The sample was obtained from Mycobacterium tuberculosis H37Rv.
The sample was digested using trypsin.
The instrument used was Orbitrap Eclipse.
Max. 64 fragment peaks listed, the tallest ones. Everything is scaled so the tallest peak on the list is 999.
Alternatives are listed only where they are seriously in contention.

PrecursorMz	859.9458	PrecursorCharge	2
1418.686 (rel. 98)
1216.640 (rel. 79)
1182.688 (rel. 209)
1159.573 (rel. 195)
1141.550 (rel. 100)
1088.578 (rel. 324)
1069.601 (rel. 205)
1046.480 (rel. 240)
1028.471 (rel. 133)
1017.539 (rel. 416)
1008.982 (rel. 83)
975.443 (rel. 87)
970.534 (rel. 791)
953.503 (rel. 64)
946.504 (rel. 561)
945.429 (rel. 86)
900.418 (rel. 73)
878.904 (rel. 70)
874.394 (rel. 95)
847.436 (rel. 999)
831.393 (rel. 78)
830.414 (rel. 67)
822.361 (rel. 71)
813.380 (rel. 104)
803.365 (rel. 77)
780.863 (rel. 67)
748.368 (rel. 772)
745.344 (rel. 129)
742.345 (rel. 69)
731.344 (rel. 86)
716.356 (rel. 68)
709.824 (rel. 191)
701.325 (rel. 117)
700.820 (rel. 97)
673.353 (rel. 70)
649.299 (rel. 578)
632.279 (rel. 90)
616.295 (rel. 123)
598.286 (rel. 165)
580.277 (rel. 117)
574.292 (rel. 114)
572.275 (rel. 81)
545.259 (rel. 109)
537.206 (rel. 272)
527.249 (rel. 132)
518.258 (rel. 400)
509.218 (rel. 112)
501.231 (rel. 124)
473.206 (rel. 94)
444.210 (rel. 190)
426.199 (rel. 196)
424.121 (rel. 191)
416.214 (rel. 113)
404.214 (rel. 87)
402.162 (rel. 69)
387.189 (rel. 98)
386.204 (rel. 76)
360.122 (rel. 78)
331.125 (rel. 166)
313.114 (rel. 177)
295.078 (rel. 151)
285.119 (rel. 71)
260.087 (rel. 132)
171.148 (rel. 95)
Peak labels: y6 (574.292) | y10 (970.534) | y11 +V (1069.601) | y12 +L (1182.688) | b2 +M(ox)M(ox) (295.078) | b3 +E (424.121) | b4 +I (537.206) | b11 (1216.640) | y10-NH3 (953.503) | b3-CH4SO (360.122) | b4-CH4SO (473.206) | b5-H2O (632.279) | b6-H2O (731.344)
Proposed peptide: M(ox)M(ox)EILVPSIVAANGNK [firm]
Modified residues: oxidation on M1 and oxidation on M2
Precursor mass error: +1.6 ppm
Intensity explained: 21%
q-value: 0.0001
From protein: Possible acyltransferase (Rv3814c, O07809)
Organism: Mycobacterium tuberculosis
Observed mass: 1717.877 Da
Looks chimeric with: GDGTITAGSASQISDGAAAVVVMNQEK/3 at m/z 859.75, with b4 (331.125) | y3 (404.214) | b5 (444.210) | y4 (518.258) | b6 (545.259) | b7 (616.295) | y5 (649.299) | y6 (748.368) | y7 (847.436) | y8 (946.504) | y9 (1017.539) | b12 (1046.480) | y10 (1088.578)